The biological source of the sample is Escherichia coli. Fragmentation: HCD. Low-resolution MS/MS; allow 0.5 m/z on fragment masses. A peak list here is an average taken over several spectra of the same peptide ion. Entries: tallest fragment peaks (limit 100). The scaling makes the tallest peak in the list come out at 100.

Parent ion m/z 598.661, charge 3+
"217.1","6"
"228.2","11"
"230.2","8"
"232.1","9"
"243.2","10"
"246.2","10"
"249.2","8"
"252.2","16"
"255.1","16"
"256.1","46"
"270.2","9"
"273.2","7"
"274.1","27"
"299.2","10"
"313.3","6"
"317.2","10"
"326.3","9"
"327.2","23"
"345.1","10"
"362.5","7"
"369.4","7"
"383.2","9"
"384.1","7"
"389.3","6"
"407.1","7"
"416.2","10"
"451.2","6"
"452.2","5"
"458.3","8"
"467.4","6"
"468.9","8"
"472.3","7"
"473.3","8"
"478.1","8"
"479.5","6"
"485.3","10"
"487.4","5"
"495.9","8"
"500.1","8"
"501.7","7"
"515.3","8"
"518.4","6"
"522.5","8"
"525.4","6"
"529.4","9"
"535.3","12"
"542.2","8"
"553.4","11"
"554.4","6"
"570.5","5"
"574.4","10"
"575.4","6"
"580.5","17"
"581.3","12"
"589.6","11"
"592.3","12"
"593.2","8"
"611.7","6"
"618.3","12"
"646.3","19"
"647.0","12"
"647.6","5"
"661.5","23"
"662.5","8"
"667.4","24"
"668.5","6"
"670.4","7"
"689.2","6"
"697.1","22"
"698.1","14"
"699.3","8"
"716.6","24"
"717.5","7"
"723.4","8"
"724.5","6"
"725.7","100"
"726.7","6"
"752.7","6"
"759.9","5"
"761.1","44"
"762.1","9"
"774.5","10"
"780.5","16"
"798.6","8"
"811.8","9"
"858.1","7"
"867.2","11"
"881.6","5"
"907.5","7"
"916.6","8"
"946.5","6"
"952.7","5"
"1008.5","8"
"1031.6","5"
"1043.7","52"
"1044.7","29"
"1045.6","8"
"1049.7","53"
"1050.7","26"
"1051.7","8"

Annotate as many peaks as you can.
- y2-H2O, 228.2
- y2, 246.2
- b3-H2O, 256.1
- b3, 274.1
- y3-H2O or b4-H2O, 327.2
- b4 or y3, 345.1
- y4, 416.2
- y5, 473.3
- b6-H2O, 485.3
- y11^2+, 525.4
- b7-H2O, 542.2
- y6, 574.4
- y12^2+, 589.6
- y13^2+, 618.3
- y14^2+, 646.3
- y7, 661.5
- y7 isotope, 662.5
- y15^2+, 697.1
- b17-H2O^2+ or y16-H2O^2+, 716.6
- y16^2+ or b17^2+, 725.7
- y17^2+, 761.1
- y8, 780.5
- y18^2+, 811.8
- y9, 881.6
- y10, 952.7
- y11, 1049.7
- y11 isotope, 1050.7

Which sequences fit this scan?
GDTAGTGGKPATL[Label:13C(6)]STGAVVK
Probability correct: 99%
Other possibilities: n/a

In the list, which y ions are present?
y2, y4, y5, y6, y7, y8, y9, y10, y11, y12, y13, y14, y15, y17 and y18.

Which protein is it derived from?
Elongation factor P (efp, P0A6N4), residues 144 to 163.

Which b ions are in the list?
b3.